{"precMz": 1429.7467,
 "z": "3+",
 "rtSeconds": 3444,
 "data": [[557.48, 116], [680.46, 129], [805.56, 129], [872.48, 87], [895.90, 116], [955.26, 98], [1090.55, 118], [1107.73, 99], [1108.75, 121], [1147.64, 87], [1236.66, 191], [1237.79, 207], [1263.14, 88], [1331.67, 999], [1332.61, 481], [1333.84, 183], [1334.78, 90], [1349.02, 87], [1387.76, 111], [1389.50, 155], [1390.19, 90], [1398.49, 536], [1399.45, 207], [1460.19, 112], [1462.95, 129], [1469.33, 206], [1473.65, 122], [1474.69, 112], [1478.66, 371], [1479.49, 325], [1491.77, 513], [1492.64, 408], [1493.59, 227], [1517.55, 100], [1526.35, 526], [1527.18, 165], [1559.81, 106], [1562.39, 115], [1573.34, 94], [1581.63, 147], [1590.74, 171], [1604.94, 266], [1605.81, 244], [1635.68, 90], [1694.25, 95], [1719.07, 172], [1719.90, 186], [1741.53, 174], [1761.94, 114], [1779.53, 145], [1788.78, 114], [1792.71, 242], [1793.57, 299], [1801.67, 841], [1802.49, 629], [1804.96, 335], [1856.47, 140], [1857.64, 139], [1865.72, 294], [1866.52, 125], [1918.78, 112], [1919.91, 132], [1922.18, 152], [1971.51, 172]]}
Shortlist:
1) KDTVIKPLLVEPEGLEKETTFN(deam)SLLC(cam)PSGGEVSEELSLK: 70%
What each peak is: y13 = 1331.67, y33^2+ = 1801.67, b25^2+ = 1398.49, y28^2+ = 1526.35, y14 = 1491.77, y13 M+1 = 1332.61, y14 M+1 = 1492.64, b26^2+ = 1478.66, y17 = 1804.96, y15 or a15 = 1604.94, b11 = 1236.66, b13 = 1462.95, y7 = 805.56, y14-18 = 1473.65, y10 = 1090.55, b5 = 557.48, b16 = 1761.94, b10 = 1107.73, y11 = 1147.64, y37^3+ = 1349.02

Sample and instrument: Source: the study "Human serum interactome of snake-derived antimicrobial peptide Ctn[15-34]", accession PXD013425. This one is from Homo sapiens. The enzyme used for digestion was trypsin. Tandem mass spectra were obtained on LTQ Orbitrap Velos by means of CID fragmentation. The fragment scans are low resolution (about ±0.5 m/z).